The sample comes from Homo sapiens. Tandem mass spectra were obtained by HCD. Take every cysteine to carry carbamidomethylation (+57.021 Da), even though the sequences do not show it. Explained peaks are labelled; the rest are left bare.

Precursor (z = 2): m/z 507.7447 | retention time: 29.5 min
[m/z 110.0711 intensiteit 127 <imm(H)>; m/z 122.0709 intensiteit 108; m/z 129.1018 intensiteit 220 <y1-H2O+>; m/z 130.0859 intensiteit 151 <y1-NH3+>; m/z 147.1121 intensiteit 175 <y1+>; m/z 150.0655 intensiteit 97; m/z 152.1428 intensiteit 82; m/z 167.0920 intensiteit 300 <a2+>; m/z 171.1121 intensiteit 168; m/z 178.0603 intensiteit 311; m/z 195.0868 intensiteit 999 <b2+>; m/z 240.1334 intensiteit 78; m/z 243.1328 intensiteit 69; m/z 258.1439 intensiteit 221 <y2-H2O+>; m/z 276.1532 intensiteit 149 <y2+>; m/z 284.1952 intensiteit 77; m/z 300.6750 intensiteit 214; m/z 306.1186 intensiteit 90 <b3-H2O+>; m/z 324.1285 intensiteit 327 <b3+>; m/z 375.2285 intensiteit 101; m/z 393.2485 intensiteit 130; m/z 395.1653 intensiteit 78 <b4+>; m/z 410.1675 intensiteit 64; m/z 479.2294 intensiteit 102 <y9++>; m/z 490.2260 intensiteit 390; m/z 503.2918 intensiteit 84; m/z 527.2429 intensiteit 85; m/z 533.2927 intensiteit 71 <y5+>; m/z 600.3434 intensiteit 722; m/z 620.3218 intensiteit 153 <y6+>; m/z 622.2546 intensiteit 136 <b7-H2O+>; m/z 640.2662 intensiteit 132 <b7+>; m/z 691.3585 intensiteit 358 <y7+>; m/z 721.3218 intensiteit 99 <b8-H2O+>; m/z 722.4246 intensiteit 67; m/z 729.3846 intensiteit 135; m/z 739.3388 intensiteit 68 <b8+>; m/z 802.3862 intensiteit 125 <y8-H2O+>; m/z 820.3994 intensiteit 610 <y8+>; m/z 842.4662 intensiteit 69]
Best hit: GHEASGTVEK
Match probability: 99%
Modified residues: none
Formula: C41H67N13O17
Theoretical neutral mass: 1013.4778 Da
Protein's organism: Homo sapiens
Neutral mass: 1013.475 Da
Stretches of unproven order: G6-T7